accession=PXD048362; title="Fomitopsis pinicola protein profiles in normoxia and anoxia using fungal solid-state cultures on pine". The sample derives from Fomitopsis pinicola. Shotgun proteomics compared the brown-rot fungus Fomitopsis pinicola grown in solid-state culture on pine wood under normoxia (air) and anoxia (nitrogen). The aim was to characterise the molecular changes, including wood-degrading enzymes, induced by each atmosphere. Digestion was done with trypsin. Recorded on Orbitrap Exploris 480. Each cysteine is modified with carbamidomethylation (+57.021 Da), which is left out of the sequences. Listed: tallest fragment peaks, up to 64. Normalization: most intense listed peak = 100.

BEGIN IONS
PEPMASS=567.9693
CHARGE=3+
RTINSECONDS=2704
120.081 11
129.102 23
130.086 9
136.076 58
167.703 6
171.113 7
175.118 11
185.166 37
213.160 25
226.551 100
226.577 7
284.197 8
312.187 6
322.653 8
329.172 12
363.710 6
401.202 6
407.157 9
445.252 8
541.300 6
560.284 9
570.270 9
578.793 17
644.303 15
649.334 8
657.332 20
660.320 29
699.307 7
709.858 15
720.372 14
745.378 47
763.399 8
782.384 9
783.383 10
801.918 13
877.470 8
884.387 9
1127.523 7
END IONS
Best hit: VLAVYENLPEEGGRR - 90%
Mods: none | Theoretical neutral mass: 1700.8846 Da | Precursor error: +0.9 ppm | Bonds covered: 6 of 14 | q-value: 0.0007 | Precursor neutral mass: 1700.886 Da
Peak assignments: {"136.076": "imm(Y)", "171.113": "AV internal", "175.118": "y1", "185.166": "a2", "213.160": "b2", "284.197": "b3", "407.157": "YEN internal", "570.270": "y10-NH3(2+)", "578.793": "y10(2+)", "660.320": "y11(2+)", "709.858": "y12(2+)", "745.378": "y13(2+)", "782.384": "y7-H2O", "783.383": "y7-NH3", "801.918": "y14(2+)"}